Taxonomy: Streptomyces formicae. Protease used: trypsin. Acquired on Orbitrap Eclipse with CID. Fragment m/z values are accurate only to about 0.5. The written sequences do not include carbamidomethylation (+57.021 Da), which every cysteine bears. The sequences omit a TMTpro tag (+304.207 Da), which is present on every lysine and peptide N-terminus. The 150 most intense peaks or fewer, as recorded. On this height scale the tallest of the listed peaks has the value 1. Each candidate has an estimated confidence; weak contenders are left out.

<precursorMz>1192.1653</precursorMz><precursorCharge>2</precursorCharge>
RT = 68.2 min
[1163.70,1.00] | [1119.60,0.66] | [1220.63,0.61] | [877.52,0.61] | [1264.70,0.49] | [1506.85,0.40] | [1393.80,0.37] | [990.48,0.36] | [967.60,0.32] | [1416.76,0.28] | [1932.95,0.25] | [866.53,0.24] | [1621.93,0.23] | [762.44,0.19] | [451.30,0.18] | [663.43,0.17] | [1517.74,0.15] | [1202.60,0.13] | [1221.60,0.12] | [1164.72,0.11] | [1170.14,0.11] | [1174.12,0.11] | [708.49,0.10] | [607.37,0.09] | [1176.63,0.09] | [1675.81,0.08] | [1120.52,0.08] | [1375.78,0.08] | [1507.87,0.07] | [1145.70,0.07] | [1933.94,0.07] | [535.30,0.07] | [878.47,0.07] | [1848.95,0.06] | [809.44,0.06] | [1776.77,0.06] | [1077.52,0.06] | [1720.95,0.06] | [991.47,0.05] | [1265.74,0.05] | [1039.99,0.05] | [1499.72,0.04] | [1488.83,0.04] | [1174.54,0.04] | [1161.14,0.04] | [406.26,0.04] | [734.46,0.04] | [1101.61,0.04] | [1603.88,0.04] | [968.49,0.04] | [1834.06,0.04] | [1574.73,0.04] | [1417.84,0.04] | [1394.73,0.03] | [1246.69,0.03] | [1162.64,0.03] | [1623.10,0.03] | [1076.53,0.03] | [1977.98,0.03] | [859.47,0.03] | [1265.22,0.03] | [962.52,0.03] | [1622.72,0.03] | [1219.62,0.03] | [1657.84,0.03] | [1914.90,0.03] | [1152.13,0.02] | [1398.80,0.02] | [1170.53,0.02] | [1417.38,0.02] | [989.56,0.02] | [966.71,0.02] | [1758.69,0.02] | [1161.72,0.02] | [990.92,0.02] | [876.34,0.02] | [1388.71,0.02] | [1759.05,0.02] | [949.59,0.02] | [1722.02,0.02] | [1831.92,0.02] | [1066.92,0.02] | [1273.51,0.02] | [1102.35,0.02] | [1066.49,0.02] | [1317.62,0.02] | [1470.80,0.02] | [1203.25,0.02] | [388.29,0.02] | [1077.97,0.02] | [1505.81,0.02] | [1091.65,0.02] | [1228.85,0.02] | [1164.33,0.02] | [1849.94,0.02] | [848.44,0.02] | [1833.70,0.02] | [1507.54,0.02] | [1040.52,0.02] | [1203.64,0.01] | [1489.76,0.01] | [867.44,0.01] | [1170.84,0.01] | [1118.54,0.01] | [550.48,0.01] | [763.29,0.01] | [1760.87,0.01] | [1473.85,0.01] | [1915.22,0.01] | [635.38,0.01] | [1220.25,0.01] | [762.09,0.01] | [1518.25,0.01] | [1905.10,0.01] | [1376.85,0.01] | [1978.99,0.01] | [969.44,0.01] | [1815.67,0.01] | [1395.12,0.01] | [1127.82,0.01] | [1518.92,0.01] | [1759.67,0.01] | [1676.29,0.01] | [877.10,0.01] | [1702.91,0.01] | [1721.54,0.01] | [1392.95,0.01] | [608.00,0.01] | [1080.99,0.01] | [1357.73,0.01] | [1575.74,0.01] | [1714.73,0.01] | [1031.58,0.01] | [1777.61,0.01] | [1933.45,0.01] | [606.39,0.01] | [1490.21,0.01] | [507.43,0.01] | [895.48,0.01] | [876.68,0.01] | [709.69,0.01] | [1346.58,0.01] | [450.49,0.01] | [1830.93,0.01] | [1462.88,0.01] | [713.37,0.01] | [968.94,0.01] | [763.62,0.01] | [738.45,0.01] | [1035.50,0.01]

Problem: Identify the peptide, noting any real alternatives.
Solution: TEQVDIETPVTGTTGVK (confident)

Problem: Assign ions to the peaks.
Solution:
  406.26 b1
  451.30 y1
  535.30 b2
  607.37 y3
  663.43 b3
  708.49 y4
  734.46 a4
  762.44 b4
  763.29 b4 13C
  809.44 y5
  859.47 b5-H2O
  866.53 y6
  867.44 y6 13C
  877.52 b5
  878.47 b5 13C
  962.52 a6
  967.60 y7
  968.49 y7 13C
  989.56 y16 2+
  990.48 b6
  1101.61 b7-H2O
  1119.60 b7
  1120.52 b7 13C
  1145.70 y9-H2O
  1163.70 y9
  1202.60 b8-H2O
  1220.63 b8
  1221.60 b8 13C
  1246.69 y10-H2O
  1264.70 y10
  1375.78 y11-H2O
  1376.85 y11-H2O 13C
  1393.80 y11
  1394.73 y11 13C
  1398.80 b10-H2O
  1416.76 b10
  1488.83 y12-H2O
  1489.76 y12-H2O 13C
  1499.72 b11-H2O
  1506.85 y12
  1517.74 b11
  1574.73 b12
  1575.74 b12 13C
  1603.88 y13-H2O
  1621.93 y13
  1657.84 b13-H2O
  1675.81 b13
  1720.95 y14
  1834.06 b15
  1848.95 y15
  1849.94 y15 13C
  1932.95 b16
  1977.98 y16
  1978.99 y16 13C